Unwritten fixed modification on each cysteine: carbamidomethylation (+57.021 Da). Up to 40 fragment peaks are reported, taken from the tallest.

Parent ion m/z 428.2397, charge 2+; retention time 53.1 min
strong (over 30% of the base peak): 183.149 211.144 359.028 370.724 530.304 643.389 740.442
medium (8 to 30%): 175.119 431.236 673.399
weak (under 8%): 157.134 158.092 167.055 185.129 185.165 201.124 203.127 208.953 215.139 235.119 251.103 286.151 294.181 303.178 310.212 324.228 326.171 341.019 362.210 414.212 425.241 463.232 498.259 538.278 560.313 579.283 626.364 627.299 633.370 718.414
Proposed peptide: HPDLVFK - 45%
Neutral mass: 854.465 Da
Identified fragments: b2 235.119, y2 294.181, b4 463.232, y6 718.414

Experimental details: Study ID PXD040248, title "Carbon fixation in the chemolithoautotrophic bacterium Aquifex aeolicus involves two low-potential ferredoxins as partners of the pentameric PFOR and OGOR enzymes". The sample analysed here came from Aquifex aeolicus. Sample details: strain: VF5; material: cells; medium: SME mineral medium with thiosulfate under H2/CO2; time: late exponential phase; extract: total protein extract (5% SDS), S-Trap digestion. Peptides were generated by digestion with trypsin. MS2 spectra: HCD, acquired on Q Exactive.